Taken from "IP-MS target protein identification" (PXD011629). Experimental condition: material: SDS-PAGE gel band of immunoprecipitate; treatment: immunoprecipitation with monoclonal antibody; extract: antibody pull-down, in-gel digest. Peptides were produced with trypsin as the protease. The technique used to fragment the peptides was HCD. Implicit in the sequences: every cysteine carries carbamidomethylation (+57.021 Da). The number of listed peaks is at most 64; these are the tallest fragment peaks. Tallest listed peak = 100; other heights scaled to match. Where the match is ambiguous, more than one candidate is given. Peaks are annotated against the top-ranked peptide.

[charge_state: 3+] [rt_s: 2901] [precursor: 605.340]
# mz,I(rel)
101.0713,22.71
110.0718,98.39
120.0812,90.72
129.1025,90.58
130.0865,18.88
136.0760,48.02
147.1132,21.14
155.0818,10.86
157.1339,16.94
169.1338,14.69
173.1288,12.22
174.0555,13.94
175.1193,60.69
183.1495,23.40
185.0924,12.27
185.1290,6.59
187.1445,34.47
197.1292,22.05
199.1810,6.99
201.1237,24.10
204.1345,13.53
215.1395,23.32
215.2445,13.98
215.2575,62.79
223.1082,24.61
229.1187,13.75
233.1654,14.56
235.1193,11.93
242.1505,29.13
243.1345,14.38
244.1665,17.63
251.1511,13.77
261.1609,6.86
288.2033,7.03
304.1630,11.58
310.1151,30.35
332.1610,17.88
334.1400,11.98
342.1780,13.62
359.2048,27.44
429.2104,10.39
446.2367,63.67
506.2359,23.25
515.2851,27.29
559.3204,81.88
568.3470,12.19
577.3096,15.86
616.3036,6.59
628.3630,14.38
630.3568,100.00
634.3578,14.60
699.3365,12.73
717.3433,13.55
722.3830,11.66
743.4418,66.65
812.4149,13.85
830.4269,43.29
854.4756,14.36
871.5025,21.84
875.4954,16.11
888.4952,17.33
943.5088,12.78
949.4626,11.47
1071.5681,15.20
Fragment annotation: 175.1193 is y1, 359.2048 is y3, 446.2367 is y4, 559.3204 is y5, 630.3568 is y6, 743.4418 is y7, 871.5025 is y8, 717.3433 is b7, 830.4269 is b8, 943.5088 is b9, 1071.5681 is b10, 342.1780 is y3-NH3, 429.2104 is y4-NH3, 854.4756 is y8-NH3, 699.3365 is b7-H2O, 812.4149 is b8-H2O, 101.0713 is immonium Q
Peptide: SDIKN[Deamidated]GTILQLAISPSR
Posterior probability: 90%
Molecular formula: C78H136N22O27
Theoretical neutral mass: 1812.9945 Da
Bond coverage: 9 of 16
Protein's organism: Homo sapiens
Measured neutral mass: 1812.998 Da
Residues whose order the peaks leave open: S1-T7, P15-S16